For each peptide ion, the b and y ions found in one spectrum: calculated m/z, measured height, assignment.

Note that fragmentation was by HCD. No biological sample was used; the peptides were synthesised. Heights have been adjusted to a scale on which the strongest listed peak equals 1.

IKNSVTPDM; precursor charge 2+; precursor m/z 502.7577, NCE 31
150.058 -> 0.59 = y1
242.186 -> 0.08 = b2
265.085 -> 0.18 = y2
322.192 -> 0.01 = b6^2
356.229 -> 0.04 = b3
362.138 -> 1.00 = y3
370.719 -> 0.02 = b7^2
428.232 -> 0.03 = b8^2
443.261 -> 0.03 = b4
446.216 -> 0.03 = y8^2
463.186 -> 0.32 = y4
542.330 -> 0.13 = b5
643.377 -> 0.64 = b6
855.457 -> 0.12 = b8
891.424 -> 0.08 = y8

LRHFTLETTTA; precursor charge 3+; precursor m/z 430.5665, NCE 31
191.103 -> 0.48 = y2
204.129 -> 0.06 = b3^2
270.192 -> 0.15 = b2
277.664 -> 0.08 = b4^2
328.187 -> 0.44 = b5^2
384.729 -> 0.36 = b6^2
407.251 -> 0.36 = b3
449.251 -> 1.00 = b7^2
499.775 -> 0.27 = b8^2
550.298 -> 0.03 = b9^2
554.320 -> 0.19 = b4
600.822 -> 0.03 = b10^2
655.367 -> 0.36 = b5
768.452 -> 0.27 = b6
897.494 -> 0.30 = b7
998.542 -> 0.05 = b8

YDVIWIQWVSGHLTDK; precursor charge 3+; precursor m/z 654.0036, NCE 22
279.098 -> 0.29 = b2
378.166 -> 0.28 = b3
491.250 -> 0.09 = b4
521.769 -> 0.03 = y9^2
585.799 -> 0.08 = y10^2
642.341 -> 0.23 = y11^2
670.352 -> 0.03 = y6
677.329 -> 0.05 = b5
735.380 -> 1.00 = y12^2
757.384 -> 0.08 = y7
791.922 -> 0.77 = y13^2
841.457 -> 0.78 = y14^2
856.452 -> 0.04 = y8
898.970 -> 0.27 = y15^2
918.472 -> 0.02 = b7
1042.532 -> 0.06 = y9
1170.590 -> 0.03 = y10

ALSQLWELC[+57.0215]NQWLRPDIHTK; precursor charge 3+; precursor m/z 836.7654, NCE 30
147.113 -> 0.05 = y1
185.128 -> 0.33 = b2
248.160 -> 0.13 = y2
272.160 -> 0.03 = b3
385.219 -> 0.05 = y3
400.219 -> 0.16 = b4
498.303 -> 0.23 = y4
513.303 -> 0.08 = b5
704.378 -> 0.05 = y11^2
710.383 -> 0.14 = y6
784.394 -> 0.25 = y12^2
840.936 -> 0.36 = y13^2
866.484 -> 0.07 = y7
905.457 -> 0.51 = y14^2
998.497 -> 1.00 = y15^2
1055.039 -> 0.33 = y16^2
1162.584 -> 0.20 = y18^2

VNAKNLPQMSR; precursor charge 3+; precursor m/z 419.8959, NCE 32
175.119 -> 0.18 = y1
214.119 -> 0.12 = b2
262.151 -> 0.12 = y2
285.156 -> 0.03 = b3
309.655 -> 0.21 = y5^2
393.191 -> 0.41 = y3
413.251 -> 0.02 = b4
487.266 -> 0.10 = y8^2
521.250 -> 0.37 = y4
522.785 -> 0.05 = y9^2
527.294 -> 0.12 = b5
579.806 -> 0.06 = y10^2
618.303 -> 1.00 = y5
640.378 -> 0.08 = b6
731.387 -> 0.20 = y6
845.430 -> 0.43 = y7
973.525 -> 0.06 = y8

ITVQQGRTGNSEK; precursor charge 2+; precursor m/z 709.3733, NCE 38
147.113 -> 0.48 = y1
215.139 -> 0.76 = b2
276.155 -> 0.12 = y2
314.207 -> 0.02 = b3
363.187 -> 0.19 = y3
442.266 -> 0.05 = b4
477.230 -> 0.06 = y4
488.744 -> 0.07 = y9^2
534.252 -> 0.08 = y5
552.773 -> 0.31 = y10^2
570.325 -> 0.03 = b5
602.307 -> 0.51 = y11^2
635.299 -> 0.18 = y6
636.321 -> 0.03 = b12^2
652.831 -> 0.54 = y12^2
783.447 -> 0.09 = b7
791.401 -> 0.07 = y7
848.422 -> 0.84 = y8
976.481 -> 1.00 = y9
1055.559 -> 0.15 = b10
1104.539 -> 0.99 = y10
1142.591 -> 0.07 = b11
1203.608 -> 0.62 = y11
1271.634 -> 0.19 = b12
1304.655 -> 0.17 = y12

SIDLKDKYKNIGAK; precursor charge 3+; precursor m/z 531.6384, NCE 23
147.113 -> 0.07 = y1
201.123 -> 0.28 = b2
218.150 -> 0.01 = y2
275.171 -> 0.02 = y3
315.700 -> 0.01 = y6^2
316.150 -> 0.13 = b3
397.232 -> 0.05 = y7^2
429.234 -> 0.02 = b4
461.279 -> 0.23 = y8^2
482.261 -> 0.02 = b8^2
502.298 -> 0.04 = y5
518.793 -> 0.05 = y9^2
546.308 -> 0.05 = b9^2
582.840 -> 0.10 = y10^2
639.382 -> 0.14 = y11^2
659.872 -> 0.01 = b11^2
672.356 -> 0.07 = b6
688.383 -> 0.05 = b12^2
696.896 -> 1.00 = y12^2
723.901 -> 0.08 = b13^2
793.457 -> 0.01 = y7
800.451 -> 0.01 = b7

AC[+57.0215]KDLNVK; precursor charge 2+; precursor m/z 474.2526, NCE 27
147.113 -> 0.37 = y1
232.075 -> 0.42 = b2
246.181 -> 0.11 = y2
358.719 -> 0.16 = y6^2
438.734 -> 0.95 = y7^2
473.308 -> 0.26 = y4
475.197 -> 0.11 = b4
588.335 -> 0.42 = y5
702.324 -> 0.11 = b6
716.430 -> 1.00 = y6
801.392 -> 0.16 = b7

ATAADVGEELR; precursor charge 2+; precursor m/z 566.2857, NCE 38
173.092 -> 0.41 = b2
175.119 -> 0.27 = y1
244.129 -> 0.13 = b3
288.203 -> 0.38 = y2
315.166 -> 0.05 = b4
351.693 -> 0.01 = y6^2
417.246 -> 0.17 = y3
430.193 -> 0.05 = b5
529.262 -> 0.01 = b6
546.288 -> 0.08 = y4
586.283 -> 0.05 = b7
603.310 -> 1.00 = y5
702.378 -> 0.87 = y6
817.405 -> 0.68 = y7
888.442 -> 0.54 = y8
959.479 -> 0.51 = y9
1060.527 -> 0.02 = y10

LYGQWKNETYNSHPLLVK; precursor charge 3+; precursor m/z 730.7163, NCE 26
147.113 -> 0.36 = y1
246.181 -> 0.09 = y2
277.155 -> 0.27 = b2
353.734 -> 0.09 = y6^2
462.235 -> 0.09 = b4
569.402 -> 0.55 = y5
586.327 -> 0.18 = y10^2
699.328 -> 0.09 = b11^2
706.461 -> 0.18 = y6
707.870 -> 0.09 = y12^2
742.844 -> 0.09 = b12^2
771.917 -> 0.27 = y13^2
793.493 -> 0.27 = y7
811.373 -> 0.27 = b13^2
864.957 -> 0.36 = y14^2
907.536 -> 0.27 = y8
916.442 -> 0.18 = b15^2
957.497 -> 1.00 = y16^2
972.984 -> 0.45 = b16^2
1022.518 -> 0.55 = b17^2
1039.029 -> 0.18 = y17^2
1070.599 -> 0.18 = y9

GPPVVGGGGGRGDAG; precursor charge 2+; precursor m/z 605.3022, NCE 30
155.081 -> 0.31 = b2
252.134 -> 0.29 = b3
351.203 -> 0.30 = b4
446.243 -> 0.03 = b11^2
450.271 -> 0.34 = b5
507.293 -> 0.08 = b6
528.265 -> 0.09 = y13^2
532.268 -> 0.02 = b13^2
567.786 -> 0.04 = b14^2
576.791 -> 0.12 = y14^2
589.269 -> 0.03 = y7
621.336 -> 0.02 = b8
646.290 -> 0.07 = y8
703.312 -> 0.21 = y9
760.333 -> 1.00 = y10
859.402 -> 0.57 = y11
958.470 -> 0.11 = y12
1055.523 -> 0.64 = y13
1063.528 -> 0.02 = b13

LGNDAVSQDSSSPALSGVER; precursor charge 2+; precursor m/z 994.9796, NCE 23
175.119 -> 0.18 = y1
285.156 -> 0.04 = b3
304.162 -> 0.19 = y2
400.183 -> 0.22 = b4
403.230 -> 0.04 = y3
460.251 -> 0.30 = y4
471.220 -> 0.22 = b5
547.283 -> 0.65 = y5
570.288 -> 0.61 = b6
657.320 -> 0.10 = b7
660.367 -> 0.23 = y6
710.339 -> 0.01 = y14^2
731.405 -> 0.04 = y7
785.379 -> 0.18 = b8
795.392 -> 0.03 = y16^2
828.457 -> 0.97 = y8
852.905 -> 0.04 = y17^2
900.406 -> 0.30 = b9
909.927 -> 0.08 = y18^2
915.489 -> 0.43 = y9
938.438 -> 0.05 = y19^2
987.438 -> 0.16 = b10
1002.521 -> 0.26 = y10
1074.470 -> 0.15 = b11
1089.553 -> 0.40 = y11
1161.502 -> 0.29 = b12
1204.580 -> 0.41 = y12
1329.592 -> 0.06 = b14
1332.639 -> 0.20 = y13
1419.671 -> 1.00 = y14
1442.676 -> 0.16 = b15
1518.740 -> 0.17 = y15
1529.708 -> 0.07 = b16
1589.777 -> 0.05 = y16
1685.798 -> 0.02 = b18
1814.840 -> 0.02 = b19

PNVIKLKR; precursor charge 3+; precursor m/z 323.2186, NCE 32
175.119 -> 0.78 = y1
208.653 -> 0.07 = y3^2
212.103 -> 0.66 = b2
272.700 -> 0.21 = y4^2
303.214 -> 0.55 = y2
311.171 -> 0.48 = b3
329.242 -> 0.35 = y5^2
378.776 -> 0.21 = y6^2
416.298 -> 1.00 = y3
424.255 -> 0.02 = b4
435.798 -> 0.30 = y7^2
544.393 -> 0.96 = y4
657.477 -> 0.79 = y5
756.545 -> 0.02 = y6

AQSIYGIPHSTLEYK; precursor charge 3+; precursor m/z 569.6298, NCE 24
147.113 -> 0.02 = y1
200.103 -> 0.38 = b2
287.135 -> 0.08 = b3
310.176 -> 0.09 = y2
439.219 -> 0.02 = y3
487.751 -> 0.19 = y8^2
544.293 -> 0.02 = y9^2
572.803 -> 0.12 = y10^2
654.335 -> 0.44 = y11^2
710.877 -> 0.15 = y12^2
740.383 -> 0.04 = y6
754.393 -> 1.00 = y13^2
877.441 -> 0.02 = y7
974.494 -> 0.40 = y8
1144.600 -> 0.04 = y10
1307.663 -> 0.03 = y11